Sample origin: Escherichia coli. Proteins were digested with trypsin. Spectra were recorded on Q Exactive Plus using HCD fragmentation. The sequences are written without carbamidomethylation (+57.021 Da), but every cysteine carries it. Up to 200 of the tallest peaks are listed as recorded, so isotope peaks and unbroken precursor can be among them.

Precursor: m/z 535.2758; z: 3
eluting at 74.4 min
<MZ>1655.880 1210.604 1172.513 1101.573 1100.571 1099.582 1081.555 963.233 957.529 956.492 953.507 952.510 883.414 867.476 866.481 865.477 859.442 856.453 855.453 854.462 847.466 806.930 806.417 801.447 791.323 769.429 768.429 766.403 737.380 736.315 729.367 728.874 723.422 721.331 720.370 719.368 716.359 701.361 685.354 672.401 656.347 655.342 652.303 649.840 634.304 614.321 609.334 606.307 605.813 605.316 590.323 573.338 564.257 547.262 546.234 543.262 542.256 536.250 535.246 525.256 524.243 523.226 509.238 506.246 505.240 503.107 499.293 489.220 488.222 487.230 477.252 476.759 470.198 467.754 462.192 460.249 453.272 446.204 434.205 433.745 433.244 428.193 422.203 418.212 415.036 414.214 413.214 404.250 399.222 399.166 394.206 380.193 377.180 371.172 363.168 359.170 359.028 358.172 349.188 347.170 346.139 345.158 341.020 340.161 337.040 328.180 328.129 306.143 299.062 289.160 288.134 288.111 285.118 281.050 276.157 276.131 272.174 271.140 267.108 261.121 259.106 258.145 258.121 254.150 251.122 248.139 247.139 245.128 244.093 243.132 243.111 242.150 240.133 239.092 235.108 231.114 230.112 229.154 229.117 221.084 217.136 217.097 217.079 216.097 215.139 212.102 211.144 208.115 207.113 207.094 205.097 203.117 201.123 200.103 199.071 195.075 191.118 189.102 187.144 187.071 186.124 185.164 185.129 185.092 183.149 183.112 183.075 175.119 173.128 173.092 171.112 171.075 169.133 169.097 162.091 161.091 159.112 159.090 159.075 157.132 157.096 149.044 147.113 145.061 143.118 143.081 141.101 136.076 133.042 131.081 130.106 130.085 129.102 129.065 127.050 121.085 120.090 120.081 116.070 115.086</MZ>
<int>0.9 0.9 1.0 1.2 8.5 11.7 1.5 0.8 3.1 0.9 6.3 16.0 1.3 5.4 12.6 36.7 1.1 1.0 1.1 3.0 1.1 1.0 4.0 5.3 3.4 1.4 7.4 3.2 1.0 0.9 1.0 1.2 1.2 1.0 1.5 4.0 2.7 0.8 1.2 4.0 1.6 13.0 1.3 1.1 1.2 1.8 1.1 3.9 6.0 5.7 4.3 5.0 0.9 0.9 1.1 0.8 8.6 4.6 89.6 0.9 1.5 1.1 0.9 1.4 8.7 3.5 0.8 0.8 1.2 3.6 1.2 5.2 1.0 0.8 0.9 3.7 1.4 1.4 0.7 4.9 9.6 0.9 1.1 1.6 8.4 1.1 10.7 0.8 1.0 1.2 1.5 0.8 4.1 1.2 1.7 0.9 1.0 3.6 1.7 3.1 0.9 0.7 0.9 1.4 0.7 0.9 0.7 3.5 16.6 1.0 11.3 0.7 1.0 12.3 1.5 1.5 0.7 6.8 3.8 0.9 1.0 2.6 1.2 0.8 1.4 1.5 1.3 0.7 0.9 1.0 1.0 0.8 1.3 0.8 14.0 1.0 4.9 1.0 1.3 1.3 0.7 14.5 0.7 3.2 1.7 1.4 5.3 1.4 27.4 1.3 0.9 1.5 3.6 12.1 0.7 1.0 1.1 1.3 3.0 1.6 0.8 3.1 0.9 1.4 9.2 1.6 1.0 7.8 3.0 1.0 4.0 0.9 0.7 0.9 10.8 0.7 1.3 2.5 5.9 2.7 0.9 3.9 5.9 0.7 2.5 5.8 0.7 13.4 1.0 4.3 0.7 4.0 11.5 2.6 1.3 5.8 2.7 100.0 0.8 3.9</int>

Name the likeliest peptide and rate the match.
FSAAQFSPLLEHEK
Estimated probability: 99%

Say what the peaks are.
147.11 y1+ | 276.16 y2+ | 413.21 y3+ | 207.11 y3++ | 542.26 y4+ | 655.34 y5+ | 768.43 y6+ | 865.48 y7+ | 433.24 y7++ | 952.51 y8+ | 476.76 y8++ | 1099.58 y9+ | 614.32 y10++ | 649.84 y11++ | 685.35 y12++ | 728.87 y13++ | 235.11 b2+ | 306.14 b3+ | 377.18 b4+ | 505.24 b5+ | 652.30 b6+ | 129.10 y1-H2O+ | 130.09 y1-NH3+ | 258.15 y2-H2O+ | 524.24 y4-H2O+ | 847.47 y7-H2O+ | 467.75 y8-H2O++ | 1081.56 y9-H2O+ | 1210.60 y10-NH3+ | 605.32 y10-H2O++ | 605.81 y10-NH3++ | 217.10 b2-H2O+ | 288.13 b3-H2O+ | 359.17 b4-H2O+ | 487.23 b5-H2O+ | 634.30 b6-H2O+ | 721.33 b7-H2O+ | 349.19 a4+ | 115.09 int(AA-CO) | 131.08 int(SA-CO) | 143.08 int(AA) | 157.10 int(SP-CO) | 159.08 int(SA) | 183.15 int(PL-CO) | 185.09 int(SP) | 200.10 int(AQ) | 211.14 int(PL) | 212.10 int(SAA-H2O) | 215.14 int(LE-CO) | 230.11 int(SAA) | 243.13 int(LE) | 267.11 int(EH) | 271.14 int(AAQ) | 345.16 int(QFS-H2O) | 347.17 int(AQF) | 358.17 int(SAAQ) | 363.17 int(QFS) | 380.19 int(LEH) | 418.21 int(AAQF) | 434.21 int(AQFS) | 453.27 int(PLLE) | 509.24 int(LEHE) | 719.37 int(PLLEHE) | 120.08 imm F | 121.09 imm F M+1 | 130.11 y1-H2O+ M+1 | 231.11 int(SAA) M+1 | 414.21 y3+ M+1 | 433.75 y7++ M+1 | 506.25 b5+ M+1 | 543.26 y4+ M+1 | 656.35 y5+ M+1 | 720.37 int(PLLEHE) M+1 | 769.43 y6+ M+1 | 866.48 y7+ M+1 | 953.51 y8+ M+1

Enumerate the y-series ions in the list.
y1, y2, y3, y4, y5, y6, y7, y8, y9, y10, y11, y12 and y13.

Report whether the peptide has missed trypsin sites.
Missed sites: 0.

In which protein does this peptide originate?
Uncharacterized protein YciW (yciW, P76035), residues 333 to 346.

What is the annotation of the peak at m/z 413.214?
m/z 413.214 corresponds to y3+, i.e. the last 3 residues (HEK), charge 1+.